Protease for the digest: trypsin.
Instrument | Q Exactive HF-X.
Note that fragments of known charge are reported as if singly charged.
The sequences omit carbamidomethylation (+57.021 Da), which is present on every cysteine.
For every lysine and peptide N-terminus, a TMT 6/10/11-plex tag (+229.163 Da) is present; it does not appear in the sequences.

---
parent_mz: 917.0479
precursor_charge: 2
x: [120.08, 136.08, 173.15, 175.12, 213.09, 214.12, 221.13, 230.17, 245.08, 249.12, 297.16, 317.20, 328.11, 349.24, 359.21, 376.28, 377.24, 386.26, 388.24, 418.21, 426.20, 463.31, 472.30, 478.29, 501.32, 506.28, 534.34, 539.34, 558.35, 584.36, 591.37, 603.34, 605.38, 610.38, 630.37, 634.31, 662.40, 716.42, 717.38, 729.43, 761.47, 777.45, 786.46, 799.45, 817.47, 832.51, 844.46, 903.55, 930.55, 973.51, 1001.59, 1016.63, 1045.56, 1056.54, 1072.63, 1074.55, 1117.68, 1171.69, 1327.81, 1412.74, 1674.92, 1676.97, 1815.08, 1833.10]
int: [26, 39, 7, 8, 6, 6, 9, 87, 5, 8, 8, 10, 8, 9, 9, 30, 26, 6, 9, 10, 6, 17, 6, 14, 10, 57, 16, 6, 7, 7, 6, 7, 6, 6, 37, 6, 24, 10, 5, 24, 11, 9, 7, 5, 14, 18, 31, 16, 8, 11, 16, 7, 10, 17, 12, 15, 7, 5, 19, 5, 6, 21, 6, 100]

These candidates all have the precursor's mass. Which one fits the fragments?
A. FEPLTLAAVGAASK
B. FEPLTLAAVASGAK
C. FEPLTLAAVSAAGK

The answer is FEPLTLAAVGAASK, option A.

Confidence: 99%
Peak annotations: 120.08 (immonium F); 230.17 (whole tag); 349.24 (a1); 376.28 (y1); 377.24 (b1); 463.31 (y2); 478.29 (a2); 506.28 (b2); 534.34 (y3); 603.34 (b3); 605.38 (y4); 662.40 (y5); 716.42 (b4); 761.47 (y6); 799.45 (b5-H2O); 817.47 (b5); 832.51 (y7); 903.55 (y8); 930.55 (b6); 1001.59 (b7); 1016.63 (y9); 1072.63 (b8); 1117.68 (y10); 1171.69 (b9); 1327.81 (y12); 1833.10 (parent)